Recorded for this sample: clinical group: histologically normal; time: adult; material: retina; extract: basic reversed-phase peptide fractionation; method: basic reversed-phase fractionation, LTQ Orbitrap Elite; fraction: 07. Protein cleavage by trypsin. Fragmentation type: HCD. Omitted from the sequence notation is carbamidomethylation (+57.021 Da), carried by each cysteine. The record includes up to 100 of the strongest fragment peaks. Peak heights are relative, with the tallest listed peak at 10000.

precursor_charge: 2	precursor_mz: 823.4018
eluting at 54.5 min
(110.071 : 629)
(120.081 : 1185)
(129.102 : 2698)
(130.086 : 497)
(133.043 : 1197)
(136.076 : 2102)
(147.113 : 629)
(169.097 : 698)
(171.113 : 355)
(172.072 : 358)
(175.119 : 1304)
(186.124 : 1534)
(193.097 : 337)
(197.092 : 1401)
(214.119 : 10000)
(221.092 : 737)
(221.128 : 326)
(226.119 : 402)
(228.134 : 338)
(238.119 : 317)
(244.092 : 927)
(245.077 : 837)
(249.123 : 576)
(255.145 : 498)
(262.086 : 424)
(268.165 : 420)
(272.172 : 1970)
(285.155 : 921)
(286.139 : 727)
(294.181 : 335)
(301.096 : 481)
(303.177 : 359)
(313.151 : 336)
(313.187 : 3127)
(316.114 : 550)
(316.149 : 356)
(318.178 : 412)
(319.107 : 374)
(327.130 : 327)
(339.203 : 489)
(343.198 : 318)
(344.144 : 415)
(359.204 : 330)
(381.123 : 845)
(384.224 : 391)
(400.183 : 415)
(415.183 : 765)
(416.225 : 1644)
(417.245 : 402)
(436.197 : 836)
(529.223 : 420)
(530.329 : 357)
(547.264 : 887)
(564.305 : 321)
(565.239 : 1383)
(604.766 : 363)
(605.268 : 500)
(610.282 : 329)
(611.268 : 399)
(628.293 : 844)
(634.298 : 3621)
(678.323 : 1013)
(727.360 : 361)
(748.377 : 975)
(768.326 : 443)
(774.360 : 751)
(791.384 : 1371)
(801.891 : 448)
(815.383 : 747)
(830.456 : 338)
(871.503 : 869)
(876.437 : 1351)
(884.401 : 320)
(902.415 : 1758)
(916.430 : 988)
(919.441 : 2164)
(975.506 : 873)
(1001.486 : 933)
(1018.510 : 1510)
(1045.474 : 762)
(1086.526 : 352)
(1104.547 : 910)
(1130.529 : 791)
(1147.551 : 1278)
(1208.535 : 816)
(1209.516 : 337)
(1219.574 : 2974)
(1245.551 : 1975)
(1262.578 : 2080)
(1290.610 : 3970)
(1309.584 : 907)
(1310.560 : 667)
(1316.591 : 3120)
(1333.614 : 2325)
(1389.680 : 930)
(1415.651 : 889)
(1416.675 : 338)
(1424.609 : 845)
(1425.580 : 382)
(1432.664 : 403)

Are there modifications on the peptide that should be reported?
Reportable modification: yes; citrullination on R9.

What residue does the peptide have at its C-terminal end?
It is arginine (R).

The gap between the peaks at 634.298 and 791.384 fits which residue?
Delta = 157.086; match: arginine (R) with citrullination (residue mass 157.085).

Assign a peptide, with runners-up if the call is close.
{"VNVADEVQR[Deamidated]SMGSPR": "98%"}

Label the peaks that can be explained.
171.11 is internal VA, 175.12 is y1, 186.12 is a2, 197.09 is b2-NH3, 214.12 is b2, 228.13 is internal VQ, 245.08 is internal DE, 255.15 is y2-NH3, 272.17 is y2, 285.16 is internal NVA, 286.14 is internal VAD, 313.19 is b3, 316.11 is internal ADE, 344.14 is internal DEV, 359.20 is y3, 384.22 is b4, 400.18 is internal NVAD, 415.18 is internal VADE, 416.23 is y4, 547.26 is y5, 610.28 is b6-H2O, 611.27 is b6-NH3, 628.29 is b6, 634.30 is y6, 727.36 is b7, 774.36 is y7-NH3, 791.38 is y7, 902.42 is y8-NH3, 919.44 is y8, 1001.49 is y9-NH3, 1018.51 is y9, 1130.53 is y10-NH3, 1147.55 is y10, 1245.55 is y11-NH3, 1262.58 is y11, 1316.59 is y12-NH3, 1333.61 is y12, 1415.65 is y13-NH3

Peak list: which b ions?
b2, b3, b4, b6 and b7.

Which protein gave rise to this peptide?
Beta-adducin (ADD2, P35612), residues 443 to 457.